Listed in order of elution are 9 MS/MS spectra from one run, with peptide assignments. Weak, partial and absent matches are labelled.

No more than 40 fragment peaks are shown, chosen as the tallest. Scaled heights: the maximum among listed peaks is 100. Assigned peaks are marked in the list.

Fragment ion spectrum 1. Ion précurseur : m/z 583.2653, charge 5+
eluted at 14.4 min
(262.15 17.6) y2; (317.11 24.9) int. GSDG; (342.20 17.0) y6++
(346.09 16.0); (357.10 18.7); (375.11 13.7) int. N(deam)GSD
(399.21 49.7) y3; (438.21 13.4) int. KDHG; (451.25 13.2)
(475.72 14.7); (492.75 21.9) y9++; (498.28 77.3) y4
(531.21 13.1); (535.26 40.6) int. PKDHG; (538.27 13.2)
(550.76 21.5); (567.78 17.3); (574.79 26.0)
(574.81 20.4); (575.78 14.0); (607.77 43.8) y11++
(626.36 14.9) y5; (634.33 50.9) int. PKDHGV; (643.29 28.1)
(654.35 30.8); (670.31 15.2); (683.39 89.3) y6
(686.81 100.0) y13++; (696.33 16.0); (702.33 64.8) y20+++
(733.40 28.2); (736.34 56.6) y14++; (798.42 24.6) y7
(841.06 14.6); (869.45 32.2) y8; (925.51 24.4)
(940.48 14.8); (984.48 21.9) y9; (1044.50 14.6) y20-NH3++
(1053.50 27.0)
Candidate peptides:
* YNN(deam)GSDGVPKDHGVVSADDDADGKVHSR (confidence 0.60)
* YN(deam)NGSDGVPKDHGVVSADDDADGKVHSR (confidence 0.20)

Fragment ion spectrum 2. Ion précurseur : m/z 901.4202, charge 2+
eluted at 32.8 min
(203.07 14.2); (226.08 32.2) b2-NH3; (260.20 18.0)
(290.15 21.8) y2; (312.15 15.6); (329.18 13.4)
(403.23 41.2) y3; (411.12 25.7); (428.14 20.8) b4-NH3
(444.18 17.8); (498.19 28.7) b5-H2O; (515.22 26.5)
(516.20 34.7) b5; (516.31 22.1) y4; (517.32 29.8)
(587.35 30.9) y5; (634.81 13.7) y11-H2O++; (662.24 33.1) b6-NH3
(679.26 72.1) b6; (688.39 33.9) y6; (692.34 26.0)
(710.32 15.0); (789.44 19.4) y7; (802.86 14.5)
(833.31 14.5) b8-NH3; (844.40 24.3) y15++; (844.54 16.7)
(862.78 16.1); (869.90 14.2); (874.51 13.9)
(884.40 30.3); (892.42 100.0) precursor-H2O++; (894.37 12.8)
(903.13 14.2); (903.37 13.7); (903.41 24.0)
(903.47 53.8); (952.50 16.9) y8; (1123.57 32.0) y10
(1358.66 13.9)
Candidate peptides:
* NQSN(deam)AYGNYTTAILDR (confidence 0.60)
* N(deam)QSNAYGNYTTAILDR (confidence 0.10)

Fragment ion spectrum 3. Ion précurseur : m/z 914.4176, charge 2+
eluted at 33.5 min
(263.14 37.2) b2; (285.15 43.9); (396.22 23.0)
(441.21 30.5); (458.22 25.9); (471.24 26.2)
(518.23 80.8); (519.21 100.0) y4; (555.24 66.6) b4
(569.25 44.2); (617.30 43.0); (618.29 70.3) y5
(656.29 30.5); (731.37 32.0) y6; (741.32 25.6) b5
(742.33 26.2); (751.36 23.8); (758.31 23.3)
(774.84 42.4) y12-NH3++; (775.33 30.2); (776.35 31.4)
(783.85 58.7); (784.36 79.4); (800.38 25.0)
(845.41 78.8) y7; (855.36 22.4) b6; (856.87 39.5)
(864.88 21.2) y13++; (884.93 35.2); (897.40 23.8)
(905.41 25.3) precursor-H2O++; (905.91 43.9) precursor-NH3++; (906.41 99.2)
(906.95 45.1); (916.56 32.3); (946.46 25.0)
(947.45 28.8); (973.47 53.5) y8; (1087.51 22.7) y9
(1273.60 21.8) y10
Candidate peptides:
* VYYEWNQNLVDNN(deam)R (confidence 0.60)
* VYYEWNQNLVDN(deam)NR (confidence 0.35)

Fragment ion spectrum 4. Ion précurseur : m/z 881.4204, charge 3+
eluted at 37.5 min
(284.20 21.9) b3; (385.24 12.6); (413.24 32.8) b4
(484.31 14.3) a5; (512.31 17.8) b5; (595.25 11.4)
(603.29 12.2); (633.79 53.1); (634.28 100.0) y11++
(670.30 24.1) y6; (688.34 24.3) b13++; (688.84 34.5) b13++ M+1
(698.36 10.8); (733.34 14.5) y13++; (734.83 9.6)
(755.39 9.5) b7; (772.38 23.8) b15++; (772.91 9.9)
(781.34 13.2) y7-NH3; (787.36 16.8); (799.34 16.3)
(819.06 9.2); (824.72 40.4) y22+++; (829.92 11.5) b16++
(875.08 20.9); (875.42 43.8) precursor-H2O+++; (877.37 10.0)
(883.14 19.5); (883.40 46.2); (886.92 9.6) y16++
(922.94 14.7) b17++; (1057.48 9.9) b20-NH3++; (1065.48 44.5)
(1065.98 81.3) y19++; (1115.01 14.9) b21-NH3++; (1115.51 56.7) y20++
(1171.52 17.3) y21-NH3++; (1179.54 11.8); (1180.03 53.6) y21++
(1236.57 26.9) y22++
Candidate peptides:
* GLLEVDQDHLGPTPAN(deam)WQSADYSK (confidence 0.55)
* GLLEVDQDHLGPTPANWQ(deam)SADYSK (confidence 0.35)

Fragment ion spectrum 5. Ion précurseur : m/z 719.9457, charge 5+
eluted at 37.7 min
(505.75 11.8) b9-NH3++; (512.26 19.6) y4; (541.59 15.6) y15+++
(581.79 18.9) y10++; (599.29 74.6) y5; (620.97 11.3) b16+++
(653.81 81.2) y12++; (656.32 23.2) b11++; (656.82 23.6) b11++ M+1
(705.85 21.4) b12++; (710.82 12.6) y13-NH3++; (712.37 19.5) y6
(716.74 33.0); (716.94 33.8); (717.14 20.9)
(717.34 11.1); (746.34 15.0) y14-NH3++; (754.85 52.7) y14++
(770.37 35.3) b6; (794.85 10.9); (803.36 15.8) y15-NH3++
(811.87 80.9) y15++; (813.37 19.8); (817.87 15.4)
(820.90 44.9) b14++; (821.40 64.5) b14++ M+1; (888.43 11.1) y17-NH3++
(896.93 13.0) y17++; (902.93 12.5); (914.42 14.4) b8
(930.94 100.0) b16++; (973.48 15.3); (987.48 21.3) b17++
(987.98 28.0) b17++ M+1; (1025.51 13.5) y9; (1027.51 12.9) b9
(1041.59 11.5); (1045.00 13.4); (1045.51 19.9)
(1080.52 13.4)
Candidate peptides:
* (+26)-DREITEGSIFHVETYGLNAMGSHANQLSAHER (confidence 0.60)

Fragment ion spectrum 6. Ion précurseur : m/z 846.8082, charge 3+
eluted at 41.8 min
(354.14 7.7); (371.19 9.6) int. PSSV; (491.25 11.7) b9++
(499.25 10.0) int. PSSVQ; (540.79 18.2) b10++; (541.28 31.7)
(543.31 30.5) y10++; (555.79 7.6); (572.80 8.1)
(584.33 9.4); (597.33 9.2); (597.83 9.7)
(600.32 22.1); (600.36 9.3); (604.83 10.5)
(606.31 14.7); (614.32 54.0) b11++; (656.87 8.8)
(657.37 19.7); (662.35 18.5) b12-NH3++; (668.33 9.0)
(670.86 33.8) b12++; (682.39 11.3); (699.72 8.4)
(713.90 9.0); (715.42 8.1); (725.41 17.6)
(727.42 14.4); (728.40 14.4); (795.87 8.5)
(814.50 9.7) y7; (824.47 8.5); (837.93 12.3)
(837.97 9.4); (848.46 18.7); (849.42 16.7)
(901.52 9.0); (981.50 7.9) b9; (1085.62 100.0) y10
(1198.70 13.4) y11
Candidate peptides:
* PVKVEQNEGVFIIPSSVQIIVDK (confidence 0.90)
PTMs: none | Molecular formula: C116H192N28O35 | Calculated monoisotopic mass: 2537.4105 Da | Residues whose order the peaks leave open: P1-G9, P14-S16, V17-K23

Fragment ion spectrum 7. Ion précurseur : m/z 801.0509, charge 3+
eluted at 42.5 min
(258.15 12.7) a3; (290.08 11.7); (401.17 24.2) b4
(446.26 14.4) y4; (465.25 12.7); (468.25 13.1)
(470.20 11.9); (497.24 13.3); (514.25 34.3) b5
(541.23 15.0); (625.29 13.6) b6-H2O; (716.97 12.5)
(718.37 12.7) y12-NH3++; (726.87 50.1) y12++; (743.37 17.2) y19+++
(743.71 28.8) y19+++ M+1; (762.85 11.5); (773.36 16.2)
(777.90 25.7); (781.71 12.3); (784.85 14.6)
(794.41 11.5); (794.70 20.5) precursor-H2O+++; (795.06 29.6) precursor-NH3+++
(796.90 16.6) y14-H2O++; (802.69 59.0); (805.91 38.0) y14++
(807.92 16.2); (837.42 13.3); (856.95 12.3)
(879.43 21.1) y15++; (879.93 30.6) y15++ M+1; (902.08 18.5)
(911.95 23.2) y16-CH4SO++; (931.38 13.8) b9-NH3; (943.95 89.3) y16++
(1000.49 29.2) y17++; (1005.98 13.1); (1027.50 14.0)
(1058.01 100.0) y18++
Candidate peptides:
* N(deam)GLDIEM(ox)GTPKPFNEFFLADK via the M+1 peak (confidence 0.90)
PTMs: deamidation on N1 and oxidation on M7 | Molecular formula: C109H162N24O35S | Calculated monoisotopic mass: 2399.1355 Da | Residues whose order the peaks leave open: N1-G2, G8-T9, P10-F17, L18-K21

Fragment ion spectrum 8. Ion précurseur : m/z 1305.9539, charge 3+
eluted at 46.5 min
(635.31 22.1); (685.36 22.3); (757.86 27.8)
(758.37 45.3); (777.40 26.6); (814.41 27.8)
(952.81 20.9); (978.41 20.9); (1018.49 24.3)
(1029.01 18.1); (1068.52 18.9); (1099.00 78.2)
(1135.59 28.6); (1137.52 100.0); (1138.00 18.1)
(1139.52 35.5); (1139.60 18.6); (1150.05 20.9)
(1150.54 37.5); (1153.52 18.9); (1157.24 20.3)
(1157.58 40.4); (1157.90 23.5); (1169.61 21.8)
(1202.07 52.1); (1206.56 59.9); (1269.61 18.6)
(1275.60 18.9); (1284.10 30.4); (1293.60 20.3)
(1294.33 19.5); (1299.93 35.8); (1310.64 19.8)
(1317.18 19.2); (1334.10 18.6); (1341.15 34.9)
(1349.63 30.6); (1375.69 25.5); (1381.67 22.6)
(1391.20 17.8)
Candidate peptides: no peptide assigned

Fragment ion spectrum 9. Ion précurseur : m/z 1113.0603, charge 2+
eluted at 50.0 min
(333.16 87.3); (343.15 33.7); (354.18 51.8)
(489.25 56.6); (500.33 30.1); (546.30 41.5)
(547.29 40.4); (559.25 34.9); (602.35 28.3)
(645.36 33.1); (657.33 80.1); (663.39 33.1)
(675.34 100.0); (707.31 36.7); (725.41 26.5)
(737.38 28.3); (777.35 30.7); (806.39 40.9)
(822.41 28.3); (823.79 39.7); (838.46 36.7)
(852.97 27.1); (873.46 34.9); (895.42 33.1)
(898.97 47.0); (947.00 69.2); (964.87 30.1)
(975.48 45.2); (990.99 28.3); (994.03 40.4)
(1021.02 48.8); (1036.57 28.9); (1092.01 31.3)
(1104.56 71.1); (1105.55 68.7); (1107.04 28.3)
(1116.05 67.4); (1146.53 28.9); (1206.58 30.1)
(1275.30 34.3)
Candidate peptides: unassigned

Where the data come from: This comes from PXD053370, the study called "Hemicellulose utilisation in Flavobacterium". Organism of origin: Flavobacterium sp. F52. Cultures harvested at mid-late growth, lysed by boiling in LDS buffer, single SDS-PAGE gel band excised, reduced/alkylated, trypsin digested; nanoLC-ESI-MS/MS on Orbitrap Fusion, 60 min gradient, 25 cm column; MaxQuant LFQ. Peptides were produced with trypsin as the protease. Instrument: Orbitrap Fusion.